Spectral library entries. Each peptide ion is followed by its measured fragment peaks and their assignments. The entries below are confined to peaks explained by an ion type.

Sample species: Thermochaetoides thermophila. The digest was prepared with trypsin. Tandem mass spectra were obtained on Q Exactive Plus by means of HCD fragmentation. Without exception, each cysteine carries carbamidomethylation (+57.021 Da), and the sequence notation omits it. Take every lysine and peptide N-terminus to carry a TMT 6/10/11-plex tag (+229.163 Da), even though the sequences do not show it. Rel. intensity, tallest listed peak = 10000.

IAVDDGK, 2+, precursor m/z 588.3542
230.170 -> 10000 <intact tag>
315.258 -> 2417 <a1>
343.253 -> 4928 <b1>
376.274 -> 4076 <y1>
414.290 -> 3072 <b2>
433.296 -> 5586 <y2>
513.358 -> 1265 <b3>
548.322 -> 2490 <y3>
579.349 -> 737 <parent-18^2+>
628.385 -> 2267 <b4>
663.350 -> 2310 <y4>
743.412 -> 3478 <b5>
762.418 -> 1536 <y5>
833.455 -> 5083 <y6>
Conf.: 99%

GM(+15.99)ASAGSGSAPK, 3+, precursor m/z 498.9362
145.060 -> 425 <internal-GS>
230.113 -> 276 <internal-ASA>
230.170 -> 1167 <intact tag>
237.167 -> 2917 <y2^2+>
376.275 -> 1901 <y1>
434.226 -> 438 <b2>
473.327 -> 10000 <y2>
505.263 -> 833 <b3>
528.297 -> 364 <b4-64>
544.364 -> 687 <y3>
574.284 -> 621 <b4-18>
592.295 -> 1346 <b4>
599.335 -> 365 <b5-64>
631.396 -> 544 <y4>
635.337 -> 251 <a5>
645.323 -> 271 <b5-18>
656.356 -> 545 <b6-64>
663.332 -> 1406 <b5>
688.417 -> 583 <y5>
720.353 -> 1399 <b6>
743.387 -> 262 <b7-64>
800.408 -> 257 <b8-64>
807.384 -> 459 <b7>
864.407 -> 519 <b8>
887.439 -> 263 <b9-64>
933.428 -> 882 <b9-18>
951.440 -> 396 <b9>
Conf.: 99%

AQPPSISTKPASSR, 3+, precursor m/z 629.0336
175.118 -> 1302 <y1>
230.169 -> 2776 <intact tag>
273.211 -> 549 <a1>
301.206 -> 2091 <b1>
401.271 -> 721 <a2>
429.264 -> 5324 <b2>
486.282 -> 331 <y12^3+>
488.292 -> 396 <y7^2+>
500.244 -> 688 <y5-17>
517.271 -> 1886 <y5>
531.807 -> 559 <y8^2+>
623.031 -> 2318 <parent-18^3+>
680.390 -> 1598 <y11^2+>
684.915 -> 2928 <b9^2+>
692.390 -> 376 <b5-18>
710.402 -> 981 <b5>
720.410 -> 735 <y12-17^2+>
728.918 -> 10000 <y12^2+>
768.958 -> 352 <b11^2+>
783.944 -> 673 <y13-18^2+>
784.435 -> 1522 <y13-17^2+>
792.946 -> 624 <y13^2+>
812.476 -> 359 <b12^2+>
823.485 -> 480 <b6>
874.527 -> 357 <y6>
975.576 -> 387 <y7>
1062.610 -> 1069 <y8>
1262.728 -> 475 <y10>
1359.779 -> 873 <y11>
1456.819 -> 796 <y12>
Conf.: 99%

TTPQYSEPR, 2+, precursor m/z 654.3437
112.086 -> 195 <R-17 immonium>
136.075 -> 436 <Y immonium>
175.118 -> 1261 <y1>
226.118 -> 278 <internal-PQ>
230.170 -> 1965 <intact tag>
255.144 -> 2525 <y2-17>
272.171 -> 10000 <y2>
303.222 -> 556 <a1>
331.217 -> 1493 <b1>
404.270 -> 563 <a2>
414.253 -> 333 <b2-18>
432.264 -> 2541 <b2>
488.244 -> 235 <y4>
629.381 -> 229 <a4>
645.336 -> 1336 <parent-18^2+>
651.309 -> 295 <y5>
657.375 -> 1672 <b4>
792.441 -> 400 <a5>
820.441 -> 955 <b5>
859.393 -> 201 <y7-17>
876.419 -> 3182 <y7>
879.476 -> 219 <a6>
889.461 -> 375 <b6-18>
907.470 -> 1222 <b6>
977.466 -> 1665 <y8>
1008.517 -> 1700 <a7>
1018.502 -> 787 <b7-18>
1036.512 -> 6743 <b7>
Conf.: 99%